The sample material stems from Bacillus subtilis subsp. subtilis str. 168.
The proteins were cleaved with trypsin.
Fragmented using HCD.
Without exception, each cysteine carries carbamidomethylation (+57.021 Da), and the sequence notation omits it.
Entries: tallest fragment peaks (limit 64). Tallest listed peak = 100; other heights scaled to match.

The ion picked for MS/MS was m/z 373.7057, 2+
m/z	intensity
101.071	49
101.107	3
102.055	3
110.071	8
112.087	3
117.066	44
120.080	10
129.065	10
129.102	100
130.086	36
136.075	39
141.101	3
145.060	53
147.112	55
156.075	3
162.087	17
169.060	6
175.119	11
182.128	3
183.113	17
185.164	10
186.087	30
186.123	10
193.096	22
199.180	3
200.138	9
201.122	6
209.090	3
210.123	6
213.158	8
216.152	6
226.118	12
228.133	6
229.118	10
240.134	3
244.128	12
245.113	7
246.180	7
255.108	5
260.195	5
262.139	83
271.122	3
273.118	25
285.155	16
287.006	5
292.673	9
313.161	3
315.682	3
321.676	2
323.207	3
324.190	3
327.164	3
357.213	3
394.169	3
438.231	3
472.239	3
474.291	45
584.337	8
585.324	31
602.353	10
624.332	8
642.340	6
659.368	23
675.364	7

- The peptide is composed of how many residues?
  7 residues in total.

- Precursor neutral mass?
  745.397 Da, calculated as (m/z − 1.00728) × 2.

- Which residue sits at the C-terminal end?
  The residue is lysine (K).

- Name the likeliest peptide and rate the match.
  SGQVLDK (very strong)

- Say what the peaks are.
  101.071: immonium Q; 101.107: immonium K; 117.066: a2; 129.102: y1-H2O; 130.086: y1-NH3; 145.060: b2; 147.112: y1; 185.164: internal-VL-CO; 186.087: internal-GQ; 200.138: internal-QV-CO; 201.122: internal-LD-CO; 213.158: internal-VL; 228.133: internal-QV; 229.118: internal-LD; 244.128: y2-H2O; 245.113: y2-NH3; 255.108: b3-H2O; 262.139: y2; 273.118: b3; 285.155: internal-GQV; 292.673: y5-H2O^2+; 321.676: y6-NH3^2+; 357.213: y3-H2O; 474.291: y4; 584.337: y5-H2O; 585.324: y5-NH3; 602.353: y5; 642.340: y6-NH3; 659.368: y6

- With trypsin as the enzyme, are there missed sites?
  None.

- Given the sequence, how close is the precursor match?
  The deviation from the calculated m/z of 373.7058 is -0.2 ppm.

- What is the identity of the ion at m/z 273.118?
  The peak at m/z 273.118 is b3: the first 3 residues (SGQ), charge 1+.